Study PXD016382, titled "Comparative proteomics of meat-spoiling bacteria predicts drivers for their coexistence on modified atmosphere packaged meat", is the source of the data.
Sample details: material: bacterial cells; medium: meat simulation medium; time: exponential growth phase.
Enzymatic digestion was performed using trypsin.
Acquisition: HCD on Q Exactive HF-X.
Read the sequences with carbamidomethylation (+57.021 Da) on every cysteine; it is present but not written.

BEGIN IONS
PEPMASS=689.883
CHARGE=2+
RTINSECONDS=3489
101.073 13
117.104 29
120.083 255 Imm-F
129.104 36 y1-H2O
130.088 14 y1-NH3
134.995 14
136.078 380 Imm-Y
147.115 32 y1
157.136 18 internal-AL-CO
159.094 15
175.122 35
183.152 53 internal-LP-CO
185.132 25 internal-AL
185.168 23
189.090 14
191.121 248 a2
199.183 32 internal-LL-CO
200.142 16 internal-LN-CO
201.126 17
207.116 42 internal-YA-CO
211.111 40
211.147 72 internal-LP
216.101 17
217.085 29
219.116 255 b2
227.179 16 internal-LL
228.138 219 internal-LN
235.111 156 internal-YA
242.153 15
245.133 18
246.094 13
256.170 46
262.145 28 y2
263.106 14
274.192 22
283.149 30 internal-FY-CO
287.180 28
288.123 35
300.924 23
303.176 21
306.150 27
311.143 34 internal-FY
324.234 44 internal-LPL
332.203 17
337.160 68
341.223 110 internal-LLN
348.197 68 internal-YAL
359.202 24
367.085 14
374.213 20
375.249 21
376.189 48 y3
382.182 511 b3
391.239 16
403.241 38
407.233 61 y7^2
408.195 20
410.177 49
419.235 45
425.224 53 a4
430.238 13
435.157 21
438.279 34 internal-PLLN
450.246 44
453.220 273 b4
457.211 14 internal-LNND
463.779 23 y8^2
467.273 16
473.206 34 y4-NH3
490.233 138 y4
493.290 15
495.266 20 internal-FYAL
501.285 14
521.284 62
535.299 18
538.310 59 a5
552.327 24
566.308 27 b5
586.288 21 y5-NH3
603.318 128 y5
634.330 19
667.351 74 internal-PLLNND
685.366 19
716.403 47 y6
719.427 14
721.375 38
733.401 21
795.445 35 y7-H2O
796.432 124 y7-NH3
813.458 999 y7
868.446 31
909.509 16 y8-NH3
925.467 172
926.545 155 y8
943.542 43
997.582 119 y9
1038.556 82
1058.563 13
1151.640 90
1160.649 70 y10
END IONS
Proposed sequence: AFYALPLLNNDK
Match probability: 0.99
Mods: none
Share of listed intensity explained: 77%
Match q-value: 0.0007
From protein: DNA polymerase I (polA, A0A1D2LXK9)
Position in protein: 18-29
Taxon: Brochothrix thermosphacta
Observed mass: 1377.751 Da
Stretches of unproven order: A1-F2